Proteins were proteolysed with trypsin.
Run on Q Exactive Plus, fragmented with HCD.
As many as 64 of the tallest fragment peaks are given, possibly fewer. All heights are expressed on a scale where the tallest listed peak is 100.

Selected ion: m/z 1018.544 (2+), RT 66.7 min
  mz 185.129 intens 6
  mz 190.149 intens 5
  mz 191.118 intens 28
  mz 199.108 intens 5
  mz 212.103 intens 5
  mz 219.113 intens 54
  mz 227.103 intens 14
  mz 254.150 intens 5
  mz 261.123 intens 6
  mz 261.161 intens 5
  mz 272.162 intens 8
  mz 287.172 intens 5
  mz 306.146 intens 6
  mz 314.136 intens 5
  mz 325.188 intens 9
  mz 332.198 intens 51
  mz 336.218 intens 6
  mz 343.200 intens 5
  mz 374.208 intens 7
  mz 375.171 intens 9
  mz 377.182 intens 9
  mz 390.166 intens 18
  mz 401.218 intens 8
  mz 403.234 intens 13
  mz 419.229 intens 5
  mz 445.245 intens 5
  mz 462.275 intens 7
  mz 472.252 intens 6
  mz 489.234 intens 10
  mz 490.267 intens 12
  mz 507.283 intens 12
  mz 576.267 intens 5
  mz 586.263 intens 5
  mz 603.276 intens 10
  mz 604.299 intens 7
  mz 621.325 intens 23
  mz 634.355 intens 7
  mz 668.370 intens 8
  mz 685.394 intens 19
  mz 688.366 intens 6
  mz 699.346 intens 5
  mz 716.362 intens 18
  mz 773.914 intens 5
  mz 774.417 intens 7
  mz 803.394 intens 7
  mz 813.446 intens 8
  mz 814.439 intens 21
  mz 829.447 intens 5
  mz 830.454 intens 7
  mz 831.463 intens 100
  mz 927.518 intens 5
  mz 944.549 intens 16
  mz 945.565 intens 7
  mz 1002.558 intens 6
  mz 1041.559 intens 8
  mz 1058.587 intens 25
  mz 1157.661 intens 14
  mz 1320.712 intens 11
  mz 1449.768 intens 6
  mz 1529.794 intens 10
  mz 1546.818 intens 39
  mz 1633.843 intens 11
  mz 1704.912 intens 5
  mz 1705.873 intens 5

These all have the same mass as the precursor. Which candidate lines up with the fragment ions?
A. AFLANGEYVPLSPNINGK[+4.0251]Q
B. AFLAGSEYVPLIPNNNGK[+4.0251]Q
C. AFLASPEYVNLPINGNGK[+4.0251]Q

C
The b and y ions that match come to 6 for A, 6 for B and 18 for C.

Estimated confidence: almost certain, 99%
Assignments:
y_3 336.218
y_5 507.283
y_6 621.325
y_8 831.463
y_9 944.549
y_10 1058.587
y_11 1157.661
y_12 1320.712
y_13 1449.768
y_14 1546.818
y_14²⁺ 773.914
y_15 1633.843
b_2 219.113
b_3 332.198
b_4 403.234
b_5 490.267
b_7 716.362
b_14 1529.794
y_6-NH3 604.299
y_8-NH3 814.439
y_9-NH3 927.518
y_10-NH3 1041.559
b_5-H2O 472.252
a_2 191.118
a_5 462.275
a_7 688.366
internal LA 185.129
internal GK[+4.0251] 190.149
internal PE-CO 199.108
internal PE 227.103
internal LAS-H2O 254.150
internal FL 261.161
internal LAS 272.162
internal SPE 314.136
internal NLP 325.188
internal YVN 377.182
internal PEY 390.166
internal FLAS 419.229
internal PEYV 489.234
internal PEYVN 603.276
y_14²⁺+i 774.417